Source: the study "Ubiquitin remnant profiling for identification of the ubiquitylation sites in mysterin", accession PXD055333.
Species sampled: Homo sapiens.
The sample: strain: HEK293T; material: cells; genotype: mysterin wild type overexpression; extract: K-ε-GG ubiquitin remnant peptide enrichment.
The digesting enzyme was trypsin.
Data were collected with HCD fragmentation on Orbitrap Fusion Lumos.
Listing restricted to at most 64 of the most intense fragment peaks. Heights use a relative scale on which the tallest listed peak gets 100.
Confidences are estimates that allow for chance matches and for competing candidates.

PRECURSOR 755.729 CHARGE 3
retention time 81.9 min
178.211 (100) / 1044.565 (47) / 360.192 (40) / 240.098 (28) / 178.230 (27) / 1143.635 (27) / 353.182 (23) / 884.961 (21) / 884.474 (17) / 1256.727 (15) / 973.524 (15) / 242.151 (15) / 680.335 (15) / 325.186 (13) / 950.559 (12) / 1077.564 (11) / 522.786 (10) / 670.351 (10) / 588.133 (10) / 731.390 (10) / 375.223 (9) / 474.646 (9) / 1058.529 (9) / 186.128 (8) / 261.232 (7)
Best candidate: [-17.0265]-QQLQQAEEALVAK[+114.0429]QEVIDK
Probability correct: 99%
Mods: cyclisation to pyroglutamate on the N-terminus and a diglycine remnant of ubiquitin on K13 | Formula: C97H161N27O35 | Matched intensity: 50% | Backbone bonds with an ion: 10 of 18 | Precursor neutral mass: 2264.165 Da | Residues the ladder does not order: Q4-A6, E7-A9, Q14-V16, I17-K19
Fragment matches: 240.098: b2 | 242.151: internal-QL | 325.186: a3 | 353.182: b3 | 375.223: y3 | 522.786: y8^2 | 680.335: b6 | 731.390: y6 | 884.474: y15-17^2 | 973.524: y7 | 1044.565: y8 | 1077.564: y18^2 | 1143.635: y9 | 1256.727: y10